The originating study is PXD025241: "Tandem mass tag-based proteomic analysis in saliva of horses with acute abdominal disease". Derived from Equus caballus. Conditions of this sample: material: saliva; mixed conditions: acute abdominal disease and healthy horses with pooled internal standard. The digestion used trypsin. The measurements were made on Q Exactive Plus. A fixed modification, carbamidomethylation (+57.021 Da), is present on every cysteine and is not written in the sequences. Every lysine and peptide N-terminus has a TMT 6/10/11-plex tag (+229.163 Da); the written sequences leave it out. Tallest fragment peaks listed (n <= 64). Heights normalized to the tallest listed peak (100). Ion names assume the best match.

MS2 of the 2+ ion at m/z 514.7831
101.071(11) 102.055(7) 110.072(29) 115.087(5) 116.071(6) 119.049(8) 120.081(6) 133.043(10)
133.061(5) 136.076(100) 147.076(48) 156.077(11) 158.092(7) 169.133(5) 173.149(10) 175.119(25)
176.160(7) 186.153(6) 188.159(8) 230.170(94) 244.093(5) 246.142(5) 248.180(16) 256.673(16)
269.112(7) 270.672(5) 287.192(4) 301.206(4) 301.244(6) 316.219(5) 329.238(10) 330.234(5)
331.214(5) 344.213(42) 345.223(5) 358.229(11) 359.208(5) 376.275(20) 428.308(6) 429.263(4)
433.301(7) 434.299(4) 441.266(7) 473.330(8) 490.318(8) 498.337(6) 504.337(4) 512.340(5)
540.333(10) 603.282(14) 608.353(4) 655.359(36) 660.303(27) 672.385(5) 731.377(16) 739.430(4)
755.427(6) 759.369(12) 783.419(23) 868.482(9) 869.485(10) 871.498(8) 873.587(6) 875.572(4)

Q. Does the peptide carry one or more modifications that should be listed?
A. No, none to report.

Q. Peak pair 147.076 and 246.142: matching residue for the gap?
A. The difference is 99.066, which corresponds to valine (V), residue mass 99.068.

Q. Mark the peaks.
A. 101.071 [immonium Q] | 147.076 [y(1)] | 230.170 [whole tag] | 246.142 [y(2)] | 316.219 [a(1)] | 344.213 [b(1)] | 441.266 [b(2)] | 512.340 [a(3)] | 540.333 [b(3)] | 655.359 [b(4)] | 755.427 [a(5)] | 783.419 [b(5)]

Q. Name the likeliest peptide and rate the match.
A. NPVDQVQ
How sure: 98%
Not ruled out: none close

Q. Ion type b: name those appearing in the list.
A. b1, b2, b3, b4 and b5.

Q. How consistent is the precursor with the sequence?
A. The m/z calculates to 514.7823, so the error is +1.5 ppm.